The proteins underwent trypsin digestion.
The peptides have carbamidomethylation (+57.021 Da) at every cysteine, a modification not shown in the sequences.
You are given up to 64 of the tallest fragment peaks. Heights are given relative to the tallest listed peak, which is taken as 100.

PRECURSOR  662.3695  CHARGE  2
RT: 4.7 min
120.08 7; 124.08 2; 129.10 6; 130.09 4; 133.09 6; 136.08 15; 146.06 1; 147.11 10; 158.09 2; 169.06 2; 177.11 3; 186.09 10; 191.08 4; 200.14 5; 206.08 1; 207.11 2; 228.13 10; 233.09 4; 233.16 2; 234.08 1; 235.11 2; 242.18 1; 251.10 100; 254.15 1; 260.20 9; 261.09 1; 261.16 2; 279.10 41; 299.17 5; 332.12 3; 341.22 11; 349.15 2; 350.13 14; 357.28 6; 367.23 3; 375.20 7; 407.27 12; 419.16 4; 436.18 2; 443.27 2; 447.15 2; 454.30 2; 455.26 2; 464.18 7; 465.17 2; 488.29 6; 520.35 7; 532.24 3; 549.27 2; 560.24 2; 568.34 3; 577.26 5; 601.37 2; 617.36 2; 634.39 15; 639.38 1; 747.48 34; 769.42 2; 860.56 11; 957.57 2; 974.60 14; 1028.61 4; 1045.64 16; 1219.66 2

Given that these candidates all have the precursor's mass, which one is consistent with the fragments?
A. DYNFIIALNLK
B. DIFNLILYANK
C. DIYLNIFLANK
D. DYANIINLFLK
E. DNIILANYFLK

D
For the b and y ions, the match counts are 4 for A, 2 for B, 2 for C, 13 for D and 3 for E.

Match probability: 0.99
Ion assignments: immonium F at 120.08, y1-H2O at 129.10, y1-NH3 at 130.09, immonium Y at 136.08, y1 at 147.11, int(AN-CO) at 158.09, int(AN) at 186.09, int(NI-CO) at 200.14, int(YA-CO) at 207.11, int(NI) at 228.13, int(LF-CO) at 233.16, int(YA) at 235.11, y2-H2O at 242.18, a2 at 251.10, y2 at 260.20, b2-H2O at 261.09, int(LF) at 261.16, b2 at 279.10, int(ANI) at 299.17, b3-H2O at 332.12, int(NII) at 341.22, int(YAN) at 349.15, b3 at 350.13, int(NLF) at 375.20, y3 at 407.27, a4 at 436.18, b4-NH3 at 447.15, int(IINL) at 454.30, int(NIIN) at 455.26, b4 at 464.18, int(INLF) at 488.29, y4 at 520.35, a5 at 549.27, b5-NH3 at 560.24, b5 at 577.26, y5-NH3 at 617.36, y5 at 634.39, y6 at 747.48, y7 at 860.56, y8 at 974.60, y9-NH3 at 1028.61, y9 at 1045.64